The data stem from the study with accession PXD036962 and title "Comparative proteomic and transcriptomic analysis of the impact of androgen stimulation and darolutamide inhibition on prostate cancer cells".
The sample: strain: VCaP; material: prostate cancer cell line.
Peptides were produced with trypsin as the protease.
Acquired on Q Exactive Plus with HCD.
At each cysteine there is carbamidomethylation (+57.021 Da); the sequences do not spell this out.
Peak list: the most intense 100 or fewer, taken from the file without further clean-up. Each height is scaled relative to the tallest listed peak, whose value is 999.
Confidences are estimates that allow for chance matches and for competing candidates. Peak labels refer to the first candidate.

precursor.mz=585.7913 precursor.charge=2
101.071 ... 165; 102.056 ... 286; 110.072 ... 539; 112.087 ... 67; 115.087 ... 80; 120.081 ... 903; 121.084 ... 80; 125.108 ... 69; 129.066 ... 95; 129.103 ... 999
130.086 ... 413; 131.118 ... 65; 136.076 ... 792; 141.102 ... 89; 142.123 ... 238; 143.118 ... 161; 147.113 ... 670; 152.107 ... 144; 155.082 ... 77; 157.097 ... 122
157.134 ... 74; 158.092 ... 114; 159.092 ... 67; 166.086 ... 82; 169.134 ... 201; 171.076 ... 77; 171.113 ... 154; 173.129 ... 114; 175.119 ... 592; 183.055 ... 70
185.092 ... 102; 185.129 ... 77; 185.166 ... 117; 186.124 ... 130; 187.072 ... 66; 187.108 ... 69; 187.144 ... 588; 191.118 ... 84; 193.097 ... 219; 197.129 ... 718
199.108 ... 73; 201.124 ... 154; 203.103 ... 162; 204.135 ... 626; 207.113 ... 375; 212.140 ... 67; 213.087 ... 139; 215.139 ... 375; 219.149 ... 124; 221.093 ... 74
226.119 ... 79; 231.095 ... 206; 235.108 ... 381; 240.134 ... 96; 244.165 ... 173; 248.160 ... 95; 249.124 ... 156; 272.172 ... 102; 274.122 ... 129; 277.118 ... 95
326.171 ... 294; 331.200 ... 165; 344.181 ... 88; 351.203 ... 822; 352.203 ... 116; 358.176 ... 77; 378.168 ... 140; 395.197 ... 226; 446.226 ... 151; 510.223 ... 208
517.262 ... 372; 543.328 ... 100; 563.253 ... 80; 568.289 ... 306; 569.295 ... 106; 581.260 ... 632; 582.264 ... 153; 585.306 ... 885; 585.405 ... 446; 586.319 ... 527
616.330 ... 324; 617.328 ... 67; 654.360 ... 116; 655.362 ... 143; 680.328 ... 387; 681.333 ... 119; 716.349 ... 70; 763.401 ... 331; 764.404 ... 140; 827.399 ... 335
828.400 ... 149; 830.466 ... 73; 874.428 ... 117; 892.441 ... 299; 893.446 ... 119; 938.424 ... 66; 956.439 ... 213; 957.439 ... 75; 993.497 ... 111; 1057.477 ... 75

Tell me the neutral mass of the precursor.
Result 1169.568 Da; calc: (m/z − 1.00728) × 2.

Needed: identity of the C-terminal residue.
Lysine (K).

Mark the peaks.
147.113 = y1 +K, 248.160 = y2 +T, 395.197 = y3 +M(ox), 510.223 = y4 +D, 581.260 = y5 +A, 680.328 = y6 +V, 827.399 = y7 +F, 956.439 = y8 +E, 1057.477 = y9 +T, 215.139 = b2 +LT, 344.181 = b3 +E, 129.103 = y1-18, 130.086 = y1-17, 331.200 = y3-64, 378.168 = y3-17, 446.226 = y4-64, 517.262 = y5-64, 563.253 = y5-18, 616.330 = y6-64, 763.401 = y7-64, 892.441 = y8-64, 938.424 = y8-18, 197.129 = b2-18, 326.171 = b3-18, 187.144 = a2, 102.056 = imm(E), 120.081 = imm(F), 121.084 = imm(F)+i, 582.264 = y5+i, 617.328 = y6-64+i, 681.333 = y6+i, 764.404 = y7-64+i, 828.400 = y7+i, 893.446 = y8-64+i, 957.439 = y8+i

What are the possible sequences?
LTEFVADM(ox)TK (confidence 99%)

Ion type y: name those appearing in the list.
y1, y2, y3, y4, y5, y6, y7, y8 and y9.

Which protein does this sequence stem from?
Nucleosome-remodeling factor subunit BPTF (BPTF, Q12830), residues 2989 to 2998.

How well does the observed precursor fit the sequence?
Referenced to the computed m/z of 585.7892, the error is +3.6 ppm.